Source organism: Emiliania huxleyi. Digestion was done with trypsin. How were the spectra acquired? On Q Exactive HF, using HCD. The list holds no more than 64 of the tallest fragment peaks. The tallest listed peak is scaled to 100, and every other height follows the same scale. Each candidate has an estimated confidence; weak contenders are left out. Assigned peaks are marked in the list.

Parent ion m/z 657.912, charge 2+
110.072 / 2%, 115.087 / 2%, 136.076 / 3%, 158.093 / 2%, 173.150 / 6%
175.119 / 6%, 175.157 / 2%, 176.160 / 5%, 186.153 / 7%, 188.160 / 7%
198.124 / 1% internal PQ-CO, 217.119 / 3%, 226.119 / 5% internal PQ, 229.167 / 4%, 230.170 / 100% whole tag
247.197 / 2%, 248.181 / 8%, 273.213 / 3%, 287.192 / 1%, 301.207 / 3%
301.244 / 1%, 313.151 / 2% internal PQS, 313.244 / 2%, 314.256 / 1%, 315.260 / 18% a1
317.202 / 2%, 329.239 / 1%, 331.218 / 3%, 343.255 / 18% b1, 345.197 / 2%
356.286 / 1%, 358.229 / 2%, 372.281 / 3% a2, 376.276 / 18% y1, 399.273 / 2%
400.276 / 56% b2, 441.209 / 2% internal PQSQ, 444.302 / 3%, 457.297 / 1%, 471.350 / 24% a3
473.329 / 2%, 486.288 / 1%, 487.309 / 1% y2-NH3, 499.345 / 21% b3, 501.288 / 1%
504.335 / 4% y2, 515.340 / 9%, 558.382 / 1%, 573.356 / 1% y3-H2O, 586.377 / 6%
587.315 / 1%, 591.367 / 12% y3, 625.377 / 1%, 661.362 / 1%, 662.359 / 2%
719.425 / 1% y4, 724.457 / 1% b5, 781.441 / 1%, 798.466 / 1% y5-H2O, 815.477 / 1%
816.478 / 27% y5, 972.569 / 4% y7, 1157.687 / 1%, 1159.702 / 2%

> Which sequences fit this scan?
1. [+229.1629]-IGVPQSQK[+229.1629] (very strong, 99%)

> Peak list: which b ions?
b1, b2, b3 and b5.